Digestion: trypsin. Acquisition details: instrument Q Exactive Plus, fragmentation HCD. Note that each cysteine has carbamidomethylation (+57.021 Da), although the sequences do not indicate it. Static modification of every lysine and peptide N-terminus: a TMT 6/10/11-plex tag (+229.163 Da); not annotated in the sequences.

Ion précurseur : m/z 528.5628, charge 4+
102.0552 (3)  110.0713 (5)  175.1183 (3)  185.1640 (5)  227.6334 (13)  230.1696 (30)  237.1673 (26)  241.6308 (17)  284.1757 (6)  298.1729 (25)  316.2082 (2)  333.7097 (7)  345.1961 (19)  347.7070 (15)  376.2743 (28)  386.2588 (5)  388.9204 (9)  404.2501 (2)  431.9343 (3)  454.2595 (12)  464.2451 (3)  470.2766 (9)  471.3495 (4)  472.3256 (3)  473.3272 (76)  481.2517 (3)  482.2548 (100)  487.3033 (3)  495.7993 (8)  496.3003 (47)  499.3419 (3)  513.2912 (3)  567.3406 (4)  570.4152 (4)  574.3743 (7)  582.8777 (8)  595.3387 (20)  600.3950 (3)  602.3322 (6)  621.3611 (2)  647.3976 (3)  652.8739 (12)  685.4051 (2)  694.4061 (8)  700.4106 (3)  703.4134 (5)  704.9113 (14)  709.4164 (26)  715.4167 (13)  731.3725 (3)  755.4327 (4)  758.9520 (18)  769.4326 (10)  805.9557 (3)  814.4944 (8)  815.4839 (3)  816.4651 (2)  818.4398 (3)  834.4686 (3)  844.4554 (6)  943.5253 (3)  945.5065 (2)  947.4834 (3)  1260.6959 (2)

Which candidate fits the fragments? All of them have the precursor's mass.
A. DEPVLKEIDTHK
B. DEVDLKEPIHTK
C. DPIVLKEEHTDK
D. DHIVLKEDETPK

The answer is D. Totals of matched b and y ions: 2 for A, 2 for B, 2 for C and 26 for D.

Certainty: very strong, 99%
Explained peaks:
376.27	y1
473.33	y2
237.17	y2++
574.37	y3
703.41	y4
818.44	y5
947.48	y6
652.87	y7++
709.42	y8++
758.95	y9++
345.20	b1
482.25	b2
241.63	b2++
595.34	b3
298.17	b3++
694.41	b4
347.71	b4++
404.25	b5++
582.88	b6++
388.92	b6+++
647.40	b7++
431.93	b7+++
704.91	b8++
470.28	b8+++
769.43	b9++
513.29	b9+++
685.41	y4-H2O
700.41	y8-H2O++
464.25	b2-H2O
454.26	a2
567.34	a3
471.35	int. LK
487.30	int. KE
570.42	int. VLK
602.33	int. KED
715.42	int. LKED
731.37	int. KEDE
102.06	immonium E
110.07	immonium H
230.17	whole tag